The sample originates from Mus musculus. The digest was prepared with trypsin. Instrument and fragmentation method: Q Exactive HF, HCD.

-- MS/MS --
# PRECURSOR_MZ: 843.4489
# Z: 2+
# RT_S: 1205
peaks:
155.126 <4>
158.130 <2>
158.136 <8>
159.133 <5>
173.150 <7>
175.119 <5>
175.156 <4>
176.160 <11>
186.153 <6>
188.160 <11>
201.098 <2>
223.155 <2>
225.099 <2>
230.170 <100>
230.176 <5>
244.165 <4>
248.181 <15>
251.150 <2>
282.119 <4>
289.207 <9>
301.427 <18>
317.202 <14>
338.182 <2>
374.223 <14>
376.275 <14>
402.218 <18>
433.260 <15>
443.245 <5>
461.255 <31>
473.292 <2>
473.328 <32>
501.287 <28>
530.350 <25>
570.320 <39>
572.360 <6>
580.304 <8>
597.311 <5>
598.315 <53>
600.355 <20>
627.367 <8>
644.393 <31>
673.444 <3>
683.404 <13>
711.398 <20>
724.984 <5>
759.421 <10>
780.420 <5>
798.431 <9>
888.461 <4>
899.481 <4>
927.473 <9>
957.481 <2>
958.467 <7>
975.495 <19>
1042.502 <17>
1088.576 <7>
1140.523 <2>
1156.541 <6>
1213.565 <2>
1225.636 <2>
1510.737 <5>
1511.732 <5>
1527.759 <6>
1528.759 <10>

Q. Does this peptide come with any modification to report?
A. Yes, the following: a TMT 6/10/11-plex tag on the N-terminus and a TMT 6/10/11-plex tag on K12.

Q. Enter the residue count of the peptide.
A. Number of residues: 12.

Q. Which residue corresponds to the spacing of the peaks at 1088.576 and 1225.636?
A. The residue mass of histidine (H) is 137.059, which matches the gap of 137.060.

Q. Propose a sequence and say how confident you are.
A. [+229.1629]-SGSHLSEDNGPK[+229.1629] (confidence 0.99)

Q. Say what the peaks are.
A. y1 = 376.275; y2 = 473.328; y3 = 530.350; y4 = 644.393; y5 = 759.421; y6 = 888.461; y7 = 975.495; y8 = 1088.576; y9 = 1225.636; b1 = 317.202; b2 = 374.223; b3 = 461.255; b4 = 598.315; b5 = 711.398; b6 = 798.431; b7 = 927.473; b8 = 1042.502; b9 = 1156.541; b10 = 1213.565; y4-NH3 = 627.367; y7-H2O = 957.481; y7-NH3 = 958.467; b3-H2O = 443.245; b4-H2O = 580.304; b6-H2O = 780.420; a1 = 289.207; a3 = 433.260; a4 = 570.320; a5 = 683.404; a7 = 899.481; int HL-CO = 223.155; int SH = 225.099; int HL = 251.150; int GSH = 282.119; int SHL = 338.182; intact tag = 230.170

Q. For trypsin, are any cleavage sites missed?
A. None present.

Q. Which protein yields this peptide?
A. Isoform 2 of Disks large-associated protein 4 (Dlgap4, B1AZP2-2), residues 676 to 687.